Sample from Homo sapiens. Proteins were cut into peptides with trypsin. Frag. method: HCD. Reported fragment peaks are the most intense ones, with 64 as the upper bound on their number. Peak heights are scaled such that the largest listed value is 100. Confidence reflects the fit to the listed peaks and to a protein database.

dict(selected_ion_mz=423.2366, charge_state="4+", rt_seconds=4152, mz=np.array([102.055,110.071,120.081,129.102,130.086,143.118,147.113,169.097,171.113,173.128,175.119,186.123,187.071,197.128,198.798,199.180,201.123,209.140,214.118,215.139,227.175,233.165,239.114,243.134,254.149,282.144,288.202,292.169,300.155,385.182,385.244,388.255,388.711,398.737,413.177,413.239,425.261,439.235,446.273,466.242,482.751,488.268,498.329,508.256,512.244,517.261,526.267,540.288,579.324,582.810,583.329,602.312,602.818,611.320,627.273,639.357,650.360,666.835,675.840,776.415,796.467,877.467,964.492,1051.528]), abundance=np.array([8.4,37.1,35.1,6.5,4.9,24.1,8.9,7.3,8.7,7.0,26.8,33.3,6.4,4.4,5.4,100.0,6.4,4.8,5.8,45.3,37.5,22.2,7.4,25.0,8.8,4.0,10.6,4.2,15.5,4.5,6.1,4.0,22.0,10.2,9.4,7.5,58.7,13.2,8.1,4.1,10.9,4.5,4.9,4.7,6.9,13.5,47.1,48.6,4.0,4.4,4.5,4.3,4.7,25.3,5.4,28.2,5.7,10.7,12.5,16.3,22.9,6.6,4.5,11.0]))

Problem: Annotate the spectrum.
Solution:
- 175.119: y1
- 288.202: y2
- 425.261: y3
- 540.288: y4
- 639.357: y5
- 776.415: y6
- 388.711: y6++
- 877.467: y7
- 439.235: y7++
- 964.492: y8
- 482.751: y8++
- 1051.528: y9
- 526.267: y9++
- 582.810: y10++
- 611.320: y11++
- 675.840: y12++
- 227.175: b2
- 517.261: y9-H2O++
- 602.312: y11-H2O++
- 666.835: y12-H2O++
- 199.180: a2
- 143.118: int. GI-CO
- 171.113: int. GI
- 173.128: int. IS-CO
- 187.071: int. EG
- 201.123: int. IS
- 215.139: int. LE-CO
- 239.114: int. TH
- 243.134: int. LE
- 282.144: int. LEG-H2O
- 300.155: int. LEG
- 413.177: int. SSTH
- 413.239: int. LLEG
- 102.055: imm E
- 110.071: imm H
- 602.818: y11-H2O++ isotope

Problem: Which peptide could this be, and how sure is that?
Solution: LLLEGISSTHVN(+0.98)HLR
Certainty: 99%

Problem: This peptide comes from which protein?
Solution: Endophilin-B2 (SH3GLB2, Q9NR46), residues 237 to 251.